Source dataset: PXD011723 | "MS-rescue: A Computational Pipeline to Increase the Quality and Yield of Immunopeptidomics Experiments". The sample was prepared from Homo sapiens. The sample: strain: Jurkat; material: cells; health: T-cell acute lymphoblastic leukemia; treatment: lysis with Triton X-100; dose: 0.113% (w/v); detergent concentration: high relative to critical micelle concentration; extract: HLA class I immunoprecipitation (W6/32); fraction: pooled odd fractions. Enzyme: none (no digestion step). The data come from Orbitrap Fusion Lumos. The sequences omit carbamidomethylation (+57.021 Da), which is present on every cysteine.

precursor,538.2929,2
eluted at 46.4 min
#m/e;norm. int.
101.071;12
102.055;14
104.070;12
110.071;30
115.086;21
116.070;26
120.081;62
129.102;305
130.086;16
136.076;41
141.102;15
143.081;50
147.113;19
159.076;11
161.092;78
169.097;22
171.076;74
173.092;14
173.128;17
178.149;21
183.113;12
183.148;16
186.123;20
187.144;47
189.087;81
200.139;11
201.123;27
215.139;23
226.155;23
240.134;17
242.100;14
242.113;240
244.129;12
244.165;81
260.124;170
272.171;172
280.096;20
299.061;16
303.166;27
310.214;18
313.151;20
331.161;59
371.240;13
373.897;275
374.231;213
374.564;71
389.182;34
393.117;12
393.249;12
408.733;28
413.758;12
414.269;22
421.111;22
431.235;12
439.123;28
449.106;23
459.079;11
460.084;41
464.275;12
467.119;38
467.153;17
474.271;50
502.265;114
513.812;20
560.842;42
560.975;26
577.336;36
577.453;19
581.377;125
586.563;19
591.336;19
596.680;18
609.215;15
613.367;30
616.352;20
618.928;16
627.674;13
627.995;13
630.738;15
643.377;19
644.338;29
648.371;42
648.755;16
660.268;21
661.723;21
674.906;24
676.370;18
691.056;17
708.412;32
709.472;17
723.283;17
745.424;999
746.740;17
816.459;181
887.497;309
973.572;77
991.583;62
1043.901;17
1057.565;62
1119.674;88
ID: STAAPAYGLPK
Confidence: 0.99
Mods: none | Calculated mass: 1074.5710 Da | Precursor mass error: +0.3 ppm | Intensity explained: 56% | Bonds covered: 8 of 10 | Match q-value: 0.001 | Protein match: Spermatid perinuclear RNA-binding protein (STRBP, Q96SI9) | Residues: 641-651 | Organism: Homo sapiens | Neutral mass: 1074.571 Da | Residues the ladder does not order: S1-T2, G8-L9
Marked peaks: 147.113 = y(1)+, 244.165 = y(2)+, 414.269 = y(4)+, 577.336 = y(5)+, 648.371 = y(6)+, 745.424 = y(7)+, 816.459 = y(8)+, 408.733 = y(8)++, 887.497 = y(9)+, 189.087 = b(2)+, 260.124 = b(3)+, 331.161 = b(4)+, 129.102 = y(1)-H2O+, 130.086 = y(1)-NH3+, 226.155 = y(2)-H2O+, 171.076 = b(2)-H2O+, 242.113 = b(3)-H2O+, 313.151 = b(4)-H2O+, 161.092 = a(2)+, 303.166 = a(4)+, 115.086 = int(AA-CO), 141.102 = int(AP-CO), 143.081 = int(AA), 169.097 = int(AP), 173.092 = int(TA), 240.134 = int(AAP), 244.129 = int(TAA), 389.182 = int(PAYG), 502.265 = int(PAYGL), 136.076 = immonium Y